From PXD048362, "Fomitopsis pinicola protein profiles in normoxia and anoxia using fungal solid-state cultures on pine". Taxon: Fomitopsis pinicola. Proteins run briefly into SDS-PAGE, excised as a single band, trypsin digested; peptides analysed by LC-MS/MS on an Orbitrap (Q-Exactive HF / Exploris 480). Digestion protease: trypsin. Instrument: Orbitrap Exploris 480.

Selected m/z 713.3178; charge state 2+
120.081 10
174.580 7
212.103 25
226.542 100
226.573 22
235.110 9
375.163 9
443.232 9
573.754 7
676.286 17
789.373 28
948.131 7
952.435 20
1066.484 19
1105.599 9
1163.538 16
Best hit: FDPNYIENEER
Probability: 65%
Not ruled out: FDPNYLENEER (30%)
Interpreted peaks, taking the likeliest candidate: 120.081 is imm(F) | 235.110 is a2 | 375.163 is int(PNY) | 573.754 is y9-NH3++ | 676.286 is y5 | 789.373 is y6 | 952.435 is y7 | 1066.484 is y8 | 1163.538 is y9